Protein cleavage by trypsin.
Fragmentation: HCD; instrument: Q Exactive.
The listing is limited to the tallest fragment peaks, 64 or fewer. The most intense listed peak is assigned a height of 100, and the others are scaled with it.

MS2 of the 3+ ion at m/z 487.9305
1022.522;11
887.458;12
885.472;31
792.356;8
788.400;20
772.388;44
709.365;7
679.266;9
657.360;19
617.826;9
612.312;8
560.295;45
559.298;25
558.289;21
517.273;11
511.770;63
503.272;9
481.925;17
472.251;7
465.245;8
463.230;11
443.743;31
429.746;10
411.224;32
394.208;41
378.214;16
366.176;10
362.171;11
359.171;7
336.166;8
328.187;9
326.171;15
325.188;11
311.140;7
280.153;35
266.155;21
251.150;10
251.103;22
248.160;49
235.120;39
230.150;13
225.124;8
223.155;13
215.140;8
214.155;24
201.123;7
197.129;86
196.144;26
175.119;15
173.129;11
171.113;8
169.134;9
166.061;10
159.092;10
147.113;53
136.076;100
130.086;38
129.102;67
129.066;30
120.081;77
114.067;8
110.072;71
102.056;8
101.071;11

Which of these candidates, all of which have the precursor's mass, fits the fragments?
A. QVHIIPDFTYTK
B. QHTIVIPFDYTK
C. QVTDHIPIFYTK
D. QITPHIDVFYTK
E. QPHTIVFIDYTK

The answer is D, QITPHIDVFYTK. Series b and y, matched ions: 4 for A, 3 for B, 5 for C, 10 for D and 4 for E.

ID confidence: high, 99%
Marked peaks:
m/z 147.113: y1
m/z 248.160: y2
m/z 411.224: y3
m/z 558.289: y4
m/z 657.360: y5
m/z 772.388: y6
m/z 885.472: y7
m/z 1022.522: y8
m/z 511.770: y8(2+)
m/z 560.295: y9(2+)
m/z 129.102: y1-H2O
m/z 130.086: y1-NH3
m/z 230.150: y2-H2O
m/z 225.124: b2-NH3
m/z 325.188: b3-H2O
m/z 326.171: b3-NH3
m/z 559.298: b5-H2O
m/z 280.153: b5-H2O(2+)
m/z 788.400: b7-NH3
m/z 394.208: b7-H2O(2+)
m/z 887.458: b8-NH3
m/z 443.743: b8-H2O(2+)
m/z 517.273: b9-H2O(2+)
m/z 101.071: a1
m/z 214.155: a2
m/z 481.925: parent-H2O(3+)
m/z 197.129: int. IT-H2O
m/z 215.140: int. IT
m/z 223.155: int. HI-CO
m/z 235.120: int. PH
m/z 251.150: int. HI
m/z 311.140: int. FY
m/z 328.187: int. IDV
m/z 336.166: int. TPH
m/z 362.171: int. DVF
m/z 366.176: int. HID
m/z 463.230: int. PHID
m/z 465.245: int. HIDV
m/z 709.365: int. PHIDVF
m/z 110.072: imm H
m/z 120.081: imm F
m/z 136.076: imm Y